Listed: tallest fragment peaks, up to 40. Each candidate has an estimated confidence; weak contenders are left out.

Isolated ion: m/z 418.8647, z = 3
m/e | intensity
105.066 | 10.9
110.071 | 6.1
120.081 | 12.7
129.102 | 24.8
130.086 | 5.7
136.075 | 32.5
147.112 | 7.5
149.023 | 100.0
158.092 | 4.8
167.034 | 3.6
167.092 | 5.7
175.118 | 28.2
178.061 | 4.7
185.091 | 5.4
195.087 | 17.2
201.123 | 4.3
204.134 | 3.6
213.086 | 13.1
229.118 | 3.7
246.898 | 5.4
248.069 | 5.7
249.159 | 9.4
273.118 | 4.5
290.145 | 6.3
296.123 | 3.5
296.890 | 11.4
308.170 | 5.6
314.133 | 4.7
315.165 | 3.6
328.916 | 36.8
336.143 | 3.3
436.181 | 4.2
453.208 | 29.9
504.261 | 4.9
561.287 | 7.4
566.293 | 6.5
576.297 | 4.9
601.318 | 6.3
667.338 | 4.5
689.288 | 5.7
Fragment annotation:
136.075  immonium Y
158.092  y1-NH3
175.118  y1
248.069  b2
273.118  y2-NH3
290.145  y2
296.123  int(PDT-H2O)
314.133  int(PDT)
336.143  b6-H2O++
436.181  y3-NH3
453.208  y3
504.261  y8++
566.293  y4
667.338  y5
689.288  b6
Candidates:
1. SC[Carbamidomethyl]KPDTLYDR [99%]
Elemental formula: C52H83N15O19S; Monoisotopic mass: 1253.5710 Da; Matched intensity: 32%; Backbone bonds with an ion: 6 of 9; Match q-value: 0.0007; Measured neutral mass: 1253.572 Da

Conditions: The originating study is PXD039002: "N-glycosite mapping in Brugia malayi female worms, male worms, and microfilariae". organism=Brugia malayi. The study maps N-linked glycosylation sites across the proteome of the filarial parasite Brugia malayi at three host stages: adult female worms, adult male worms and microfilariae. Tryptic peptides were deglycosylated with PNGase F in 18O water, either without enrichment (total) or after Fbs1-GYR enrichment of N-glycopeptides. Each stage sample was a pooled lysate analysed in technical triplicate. Proteins were digested with trypsin. Tandem mass spectra were obtained on Q Exactive by means of HCD fragmentation.